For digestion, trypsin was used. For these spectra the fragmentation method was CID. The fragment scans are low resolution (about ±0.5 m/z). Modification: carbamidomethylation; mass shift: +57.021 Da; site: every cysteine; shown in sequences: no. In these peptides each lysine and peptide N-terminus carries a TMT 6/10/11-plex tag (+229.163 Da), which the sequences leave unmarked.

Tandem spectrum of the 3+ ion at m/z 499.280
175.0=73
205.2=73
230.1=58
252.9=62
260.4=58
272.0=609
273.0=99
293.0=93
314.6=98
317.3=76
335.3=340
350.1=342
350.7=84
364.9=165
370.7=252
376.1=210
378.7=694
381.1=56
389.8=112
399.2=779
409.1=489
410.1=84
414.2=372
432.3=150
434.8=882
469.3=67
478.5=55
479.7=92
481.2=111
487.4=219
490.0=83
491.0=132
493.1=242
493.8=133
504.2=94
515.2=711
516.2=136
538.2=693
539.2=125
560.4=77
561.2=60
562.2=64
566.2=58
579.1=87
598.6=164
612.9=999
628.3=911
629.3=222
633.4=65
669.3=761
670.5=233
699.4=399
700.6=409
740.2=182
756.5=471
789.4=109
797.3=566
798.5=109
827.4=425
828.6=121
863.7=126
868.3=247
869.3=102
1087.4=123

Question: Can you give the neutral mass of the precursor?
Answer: It is 1494.818 Da, since (m/z − 1.00728) × 3 gives that value.

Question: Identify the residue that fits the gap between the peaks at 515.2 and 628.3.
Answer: Peak-to-peak difference 113.1; matches leucine or isoleucine (L/I), residue mass 113.1.

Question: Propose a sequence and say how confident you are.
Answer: ATLIAGAMEHPR
Conf.: very strong

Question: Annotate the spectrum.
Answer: 175.0 (y_1) | 205.2 (y_3++) | 272.0 (y_2) | 314.6 (b_4++) | 335.3 (y_5++) | 370.7 (y_6++) | 378.7 (b_6++) | 399.2 (y_7++) | 409.1 (y_3) | 410.1 (y_3 M+1) | 414.2 (b_7++) | 434.8 (y_8++) | 479.7 (b_8++) | 491.0 (y_9++) | 515.2 (b_3) | 516.2 (b_3 M+1) | 538.2 (y_4) | 539.2 (y_4 M+1) | 598.6 (y_11++) | 612.9 (b_10++) | 628.3 (b_4) | 629.3 (b_4 M+1) | 669.3 (y_5) | 699.4 (b_5) | 740.2 (y_6) | 797.3 (y_7) | 798.5 (y_7 M+1) | 827.4 (b_7) | 828.6 (b_7 M+1) | 868.3 (y_8) | 869.3 (y_8 M+1) | 1087.4 (b_9)

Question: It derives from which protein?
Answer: Low-density lipoprotein receptor-related protein 1B (Lrp1b, Q9JI18, Mus musculus), residues 1370 to 1381.

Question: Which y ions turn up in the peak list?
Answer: y1, y2, y3, y4, y5, y6, y7, y8, y9 and y11.